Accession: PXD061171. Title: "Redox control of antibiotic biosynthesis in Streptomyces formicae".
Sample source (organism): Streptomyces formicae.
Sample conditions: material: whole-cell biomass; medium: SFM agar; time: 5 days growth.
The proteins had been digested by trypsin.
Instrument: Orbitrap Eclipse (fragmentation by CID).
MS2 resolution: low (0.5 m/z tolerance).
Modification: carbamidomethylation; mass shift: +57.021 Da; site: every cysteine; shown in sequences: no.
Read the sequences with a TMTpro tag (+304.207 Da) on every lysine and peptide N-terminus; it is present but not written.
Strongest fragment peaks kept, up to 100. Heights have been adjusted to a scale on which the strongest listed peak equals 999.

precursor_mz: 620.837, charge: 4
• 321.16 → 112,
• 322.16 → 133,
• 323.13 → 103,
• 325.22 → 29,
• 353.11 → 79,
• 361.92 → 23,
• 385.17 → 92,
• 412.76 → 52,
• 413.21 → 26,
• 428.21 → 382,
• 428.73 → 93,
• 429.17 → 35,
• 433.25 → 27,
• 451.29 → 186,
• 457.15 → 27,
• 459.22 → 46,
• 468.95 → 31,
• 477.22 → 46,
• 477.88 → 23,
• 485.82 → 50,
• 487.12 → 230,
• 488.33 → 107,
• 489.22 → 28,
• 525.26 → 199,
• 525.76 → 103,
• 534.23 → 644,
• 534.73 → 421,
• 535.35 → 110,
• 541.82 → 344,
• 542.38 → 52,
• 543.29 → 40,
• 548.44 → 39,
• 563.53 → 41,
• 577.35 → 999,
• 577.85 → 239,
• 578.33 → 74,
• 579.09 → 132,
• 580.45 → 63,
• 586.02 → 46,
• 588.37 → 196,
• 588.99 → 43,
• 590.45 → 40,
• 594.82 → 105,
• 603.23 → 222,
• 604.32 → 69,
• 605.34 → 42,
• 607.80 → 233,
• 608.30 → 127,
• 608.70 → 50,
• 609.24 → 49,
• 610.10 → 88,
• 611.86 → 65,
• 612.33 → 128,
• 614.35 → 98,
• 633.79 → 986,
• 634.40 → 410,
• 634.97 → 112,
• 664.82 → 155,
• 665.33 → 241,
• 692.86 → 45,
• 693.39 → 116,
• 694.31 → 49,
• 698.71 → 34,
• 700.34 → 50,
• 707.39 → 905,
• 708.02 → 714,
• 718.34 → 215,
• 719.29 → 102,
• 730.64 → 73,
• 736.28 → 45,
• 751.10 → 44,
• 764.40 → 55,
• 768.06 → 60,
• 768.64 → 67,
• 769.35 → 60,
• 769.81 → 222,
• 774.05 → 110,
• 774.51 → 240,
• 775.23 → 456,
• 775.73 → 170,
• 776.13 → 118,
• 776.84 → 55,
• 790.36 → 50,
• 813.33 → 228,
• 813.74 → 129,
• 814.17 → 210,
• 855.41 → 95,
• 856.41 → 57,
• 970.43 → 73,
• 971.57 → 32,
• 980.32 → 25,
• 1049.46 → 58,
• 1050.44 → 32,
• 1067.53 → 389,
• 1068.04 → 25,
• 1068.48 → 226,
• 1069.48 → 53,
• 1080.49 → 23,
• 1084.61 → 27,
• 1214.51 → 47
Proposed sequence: SKEEAIFPDHDDTLVR
Estimated confidence: near certain
Lower-ranked matches: -
Modifications: only the fixed ones | Molecular formula: C97[13C]14H176N24[15N]4O35 | Backbone bonds with an ion: 10 of 15 | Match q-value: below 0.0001 | Precursor neutral mass: 2479.319 Da | Residues whose order the peaks leave open: S1-E3, T13-R16
Assignments: 428.21 [y_7++] | 485.82 [y_8++] | 534.23 [y_9++] | 541.82 [b_4++] | 577.35 [b_5++] | 603.23 [y_5+] | 604.32 [y_5+ isotope] | 607.80 [y_10++] | 633.79 [b_6++] | 664.82 [y_11++] | 665.33 [b_12+++] | 707.39 [b_7++] | 718.34 [y_6+] | 719.29 [y_6+ isotope] | 764.40 [y_13++] | 813.33 [b_9++] | 855.41 [y_7+] | 856.41 [y_7+ isotope] | 970.43 [y_8+] | 971.57 [y_8+ isotope] | 1067.53 [y_9+] | 1214.51 [y_10+]